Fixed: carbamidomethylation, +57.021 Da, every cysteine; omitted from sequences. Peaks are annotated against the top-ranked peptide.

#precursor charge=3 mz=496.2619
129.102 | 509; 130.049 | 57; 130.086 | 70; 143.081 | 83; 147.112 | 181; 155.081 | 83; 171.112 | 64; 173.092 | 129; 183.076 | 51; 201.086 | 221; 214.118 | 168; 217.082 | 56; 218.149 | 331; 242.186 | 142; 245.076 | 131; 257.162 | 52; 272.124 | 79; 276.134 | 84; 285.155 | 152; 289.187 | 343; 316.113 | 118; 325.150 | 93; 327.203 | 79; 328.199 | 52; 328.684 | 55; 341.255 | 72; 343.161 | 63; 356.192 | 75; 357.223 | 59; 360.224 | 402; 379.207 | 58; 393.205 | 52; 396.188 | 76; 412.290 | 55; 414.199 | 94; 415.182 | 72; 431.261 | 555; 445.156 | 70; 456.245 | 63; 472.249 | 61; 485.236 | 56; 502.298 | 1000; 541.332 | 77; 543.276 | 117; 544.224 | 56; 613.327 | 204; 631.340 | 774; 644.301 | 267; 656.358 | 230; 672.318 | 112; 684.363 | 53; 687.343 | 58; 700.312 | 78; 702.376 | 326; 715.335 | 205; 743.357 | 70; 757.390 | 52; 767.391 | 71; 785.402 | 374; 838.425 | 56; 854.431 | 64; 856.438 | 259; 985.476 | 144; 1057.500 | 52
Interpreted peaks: 147.112 -> y1; 218.149 -> y2; 289.187 -> y3; 360.224 -> y4; 431.261 -> y5; 502.298 -> y6; 631.340 -> y7; 702.376 -> y8; 687.343 -> y14++; 242.186 -> b2; 341.255 -> b3; 412.290 -> b4; 541.332 -> b5; 656.358 -> b6; 328.684 -> b6++; 785.402 -> b7; 393.205 -> b7++; 856.438 -> b8; 985.476 -> b9; 129.102 -> y1-H2O; 130.086 -> y1-NH3; 613.327 -> y7-H2O; 684.363 -> y8-H2O; 767.391 -> b7-H2O; 838.425 -> b8-H2O; 143.081 -> internal-AA; 171.112 -> internal-VA; 173.092 -> internal-AE-CO; 183.076 -> internal-AE-H2O; 201.086 -> internal-AE; 214.118 -> internal-AAA; 217.082 -> internal-ED-CO; 245.076 -> internal-ED; 272.124 -> internal-AEA; 285.155 -> internal-AAAA; 316.113 -> internal-AED; 343.161 -> internal-AEAA; 415.182 -> internal-VAED; 445.156 -> internal-AEDE
Suggested sequence: IKVAEDEAEAAAAAK
Assignment confidence: almost certain, 99%
PTMs: none
Formula: C63H107N17O24
Precursor mass error: -2.4 ppm
Intensity explained: 79%
Backbone bonds with an ion: 14 of 14
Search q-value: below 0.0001
Organism: Homo sapiens
Residues whose order the peaks leave open: none

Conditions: Source organism: Homo sapiens. Peptides were generated by digestion with trypsin. The data come from Orbitrap Fusion Lumos.